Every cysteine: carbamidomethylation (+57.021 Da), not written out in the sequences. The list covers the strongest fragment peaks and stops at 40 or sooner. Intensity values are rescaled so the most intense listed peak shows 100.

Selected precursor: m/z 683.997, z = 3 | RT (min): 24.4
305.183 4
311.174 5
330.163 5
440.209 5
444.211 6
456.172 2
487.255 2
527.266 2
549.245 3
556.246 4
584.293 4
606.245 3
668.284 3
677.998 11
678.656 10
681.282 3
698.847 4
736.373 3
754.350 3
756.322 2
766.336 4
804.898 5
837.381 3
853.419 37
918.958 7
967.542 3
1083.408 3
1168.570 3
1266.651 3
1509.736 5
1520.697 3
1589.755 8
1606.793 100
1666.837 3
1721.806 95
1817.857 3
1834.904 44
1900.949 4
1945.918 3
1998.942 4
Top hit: NTIDPNEVNSLPHNEAGTK - confident
Modifications: none
Monoisotopic mass: 2048.9763 Da
Explained intensity: 79%
Protein's organism: Flavobacterium johnsoniae
Order taken from the database: N1-T2, N6-E7, N9-L11, P12-A16, G17-K19
Ions assigned:
305.183 4 y3
311.174 5 b3-H2O
330.163 5 ?
440.209 5 ?
444.211 6 b4
456.172 2 int. DPNE
487.255 2 y5-H2O
527.266 2 ?
549.245 3 int. PHNEA
556.246 4 ?
584.293 4 y11++
606.245 3 ?
668.284 3 ?
677.998 11 precursor-H2O+++
678.656 10 ?
681.282 3 ?
698.847 4 ?
736.373 3 ?
754.350 3 ?
756.322 2 ?
766.336 4 b7-H2O
804.898 5 ?
837.381 3 ?
853.419 37 y8
918.958 7 ?
967.542 3 ?
1083.408 3 ?
1168.570 3 ?
1266.651 3 y12
1509.736 5 y14
1520.697 3 ?
1589.755 8 y15-NH3
1606.793 100 y15
1666.837 3 ?
1721.806 95 y16
1817.857 3 ?
1834.904 44 y17
1900.949 4 ?
1945.918 3 ?
1998.942 4 ?

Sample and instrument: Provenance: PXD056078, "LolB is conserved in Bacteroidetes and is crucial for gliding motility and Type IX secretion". Source species: Flavobacterium johnsoniae. Protein cleavage by trypsin. MS instrument: timsTOF Pro.